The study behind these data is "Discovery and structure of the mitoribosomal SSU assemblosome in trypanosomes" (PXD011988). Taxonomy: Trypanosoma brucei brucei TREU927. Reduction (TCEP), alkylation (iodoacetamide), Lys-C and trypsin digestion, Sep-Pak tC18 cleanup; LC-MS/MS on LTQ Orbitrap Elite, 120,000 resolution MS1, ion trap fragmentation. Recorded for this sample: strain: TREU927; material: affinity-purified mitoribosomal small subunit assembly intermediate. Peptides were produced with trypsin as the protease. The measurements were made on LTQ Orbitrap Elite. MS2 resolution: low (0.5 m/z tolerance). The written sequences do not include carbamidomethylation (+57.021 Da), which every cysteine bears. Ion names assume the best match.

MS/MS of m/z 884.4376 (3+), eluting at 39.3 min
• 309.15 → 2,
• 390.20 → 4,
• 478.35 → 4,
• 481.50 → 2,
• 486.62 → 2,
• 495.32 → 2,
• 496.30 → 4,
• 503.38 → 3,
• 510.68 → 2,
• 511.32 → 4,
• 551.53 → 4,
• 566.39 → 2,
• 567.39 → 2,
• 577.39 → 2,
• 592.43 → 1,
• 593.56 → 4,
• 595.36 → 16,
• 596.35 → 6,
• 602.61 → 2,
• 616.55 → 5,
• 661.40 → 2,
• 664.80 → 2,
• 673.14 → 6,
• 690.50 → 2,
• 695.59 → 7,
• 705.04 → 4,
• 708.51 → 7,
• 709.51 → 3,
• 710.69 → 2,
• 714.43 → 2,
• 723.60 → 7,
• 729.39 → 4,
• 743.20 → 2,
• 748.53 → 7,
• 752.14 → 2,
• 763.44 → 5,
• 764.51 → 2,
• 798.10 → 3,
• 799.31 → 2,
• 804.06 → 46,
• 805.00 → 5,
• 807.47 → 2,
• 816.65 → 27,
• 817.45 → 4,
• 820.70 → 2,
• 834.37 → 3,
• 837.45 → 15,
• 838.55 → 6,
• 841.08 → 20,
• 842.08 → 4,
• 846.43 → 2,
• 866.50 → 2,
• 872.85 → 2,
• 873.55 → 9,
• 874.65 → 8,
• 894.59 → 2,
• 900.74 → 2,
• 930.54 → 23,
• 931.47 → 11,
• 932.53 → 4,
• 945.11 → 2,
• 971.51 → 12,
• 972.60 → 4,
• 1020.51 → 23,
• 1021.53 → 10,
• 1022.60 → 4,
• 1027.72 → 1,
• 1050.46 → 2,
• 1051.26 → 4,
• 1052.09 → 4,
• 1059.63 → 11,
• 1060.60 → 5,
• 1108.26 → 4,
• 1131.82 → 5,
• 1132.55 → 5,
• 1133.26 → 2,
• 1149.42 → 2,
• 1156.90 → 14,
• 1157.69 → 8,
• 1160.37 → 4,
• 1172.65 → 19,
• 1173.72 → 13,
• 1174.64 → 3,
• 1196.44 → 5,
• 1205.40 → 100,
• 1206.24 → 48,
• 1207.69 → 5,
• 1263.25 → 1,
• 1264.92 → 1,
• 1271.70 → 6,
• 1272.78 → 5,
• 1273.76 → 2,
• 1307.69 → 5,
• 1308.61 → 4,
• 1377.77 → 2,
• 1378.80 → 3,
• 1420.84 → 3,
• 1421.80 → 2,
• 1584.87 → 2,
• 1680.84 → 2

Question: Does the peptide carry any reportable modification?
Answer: Nope.

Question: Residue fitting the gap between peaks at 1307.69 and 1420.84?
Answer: The gap comes to 113.15. The residue that fits is leucine or isoleucine (L/I), residue mass 113.08.

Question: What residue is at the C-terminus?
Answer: Lysine, symbol K.

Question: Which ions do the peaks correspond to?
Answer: 390.20 -> y3+; 763.44 -> y6+; 1020.51 -> y8+; 1307.69 -> y11+; 1420.84 -> y12+; 1680.84 -> y14+; 841.08 -> y14++; 1051.26 -> y18++; 1108.26 -> y19++; 1156.90 -> y20++; 1205.40 -> y21++; 804.06 -> y21+++; 834.37 -> b9+; 971.51 -> b10+; 616.55 -> b12++; 673.14 -> b13++; 723.60 -> b14++; 816.65 -> b16++; 1160.37 -> b22++; 1132.55 -> y9-NH3+; 764.51 -> y6+ isotope; 972.60 -> b10+ isotope; 1021.53 -> y8+ isotope; 1308.61 -> y11+ isotope; 1421.80 -> y12+ isotope

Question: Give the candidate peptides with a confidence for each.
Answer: GGKPPNPSVHPYLTGEPCPLYGWK
Confidence: 0.99

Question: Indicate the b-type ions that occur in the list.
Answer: b9, b10, b12, b13, b14, b16 and b22.

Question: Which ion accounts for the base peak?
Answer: At m/z 1205.40 the ion is y21++, which denotes the last 21 residues (PPNPSVHPYLTGEPCPLYGWK), charge 2+.

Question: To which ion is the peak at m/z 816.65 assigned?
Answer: Ion: b16++. m/z: 816.65. Corresponds to the first 16 residues (GGKPPNPSVHPYLTGE), charge 2+.